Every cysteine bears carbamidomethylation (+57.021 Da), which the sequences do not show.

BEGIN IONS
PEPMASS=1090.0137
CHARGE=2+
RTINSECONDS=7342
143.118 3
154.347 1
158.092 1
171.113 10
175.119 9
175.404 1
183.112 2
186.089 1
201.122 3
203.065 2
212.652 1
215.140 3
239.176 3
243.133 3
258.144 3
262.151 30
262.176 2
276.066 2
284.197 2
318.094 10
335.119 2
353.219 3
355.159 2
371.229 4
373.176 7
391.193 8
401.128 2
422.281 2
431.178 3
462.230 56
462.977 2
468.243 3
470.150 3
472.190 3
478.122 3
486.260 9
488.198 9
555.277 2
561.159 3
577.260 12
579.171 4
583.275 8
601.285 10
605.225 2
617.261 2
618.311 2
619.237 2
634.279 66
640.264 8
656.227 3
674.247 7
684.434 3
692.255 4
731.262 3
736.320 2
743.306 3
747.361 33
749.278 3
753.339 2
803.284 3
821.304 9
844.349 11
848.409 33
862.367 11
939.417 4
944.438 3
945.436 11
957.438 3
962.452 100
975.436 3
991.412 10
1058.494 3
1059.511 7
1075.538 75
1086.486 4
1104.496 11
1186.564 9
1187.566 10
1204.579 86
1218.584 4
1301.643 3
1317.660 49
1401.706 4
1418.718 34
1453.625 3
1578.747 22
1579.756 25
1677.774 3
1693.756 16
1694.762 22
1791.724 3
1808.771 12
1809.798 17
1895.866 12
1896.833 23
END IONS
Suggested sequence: IGISDDCTLEINTLGDAESR
P(correct): 99%
Mods: only the fixed ones
Molecular formula: C88H147N25O37S
Calculated monoisotopic mass: 2178.0110 Da
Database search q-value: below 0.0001
Protein: Histidine--tRNA ligase (hisS, P60913)
Protein positions: 155-174
Organism: Bdellovibrio bacteriovorus
Precursor neutral mass: 2178.013 Da
Fragment ions:
143.118,a2
158.092,y1-NH3
171.113,b2
175.119,y1
183.112,internal IS-H2O
201.122,internal IS
203.065,internal SD
215.140,internal TL
243.133,internal LE
258.144,internal GIS
262.151,y2
276.066,internal DC
284.197,b3
318.094,internal SDD
353.219,b4-H2O
371.229,b4
391.193,y3
431.178,internal ISDD
462.230,y4
468.243,b5-H2O
478.122,internal SDDC
486.260,b5
577.260,y5
583.275,b6-H2O
601.285,b6
617.261,y6-NH3
634.279,y6
743.306,b7-H2O
747.361,y7
844.349,b8-H2O
848.409,y8
862.367,b8
939.417,y17-H2O(2+)
944.438,y9-H2O
945.436,y9-NH3
957.438,b9-H2O
962.452,y9
975.436,b9
1075.538,y10
1086.486,b10-H2O
1104.496,b10
1186.564,y11-H2O
1187.566,y11-NH3
1204.579,y11
1317.660,y12
1418.718,y13
1578.747,y14
1579.756,y14 iso1
1693.756,y15
1694.762,y15 iso1
1808.771,y16

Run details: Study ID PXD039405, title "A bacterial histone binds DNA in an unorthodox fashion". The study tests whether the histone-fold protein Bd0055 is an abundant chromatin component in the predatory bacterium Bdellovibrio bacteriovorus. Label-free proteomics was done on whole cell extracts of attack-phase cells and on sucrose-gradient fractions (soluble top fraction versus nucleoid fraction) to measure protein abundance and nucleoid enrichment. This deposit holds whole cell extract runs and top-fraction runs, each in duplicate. Sample conditions: organism: Bdellovibrio bacteriovorus; material: cells; extract: whole cell extract; method: Q Exactive, HCD, 120 min gradient. The peptides come from proteins digested with trypsin. Fragmentation technique: HCD.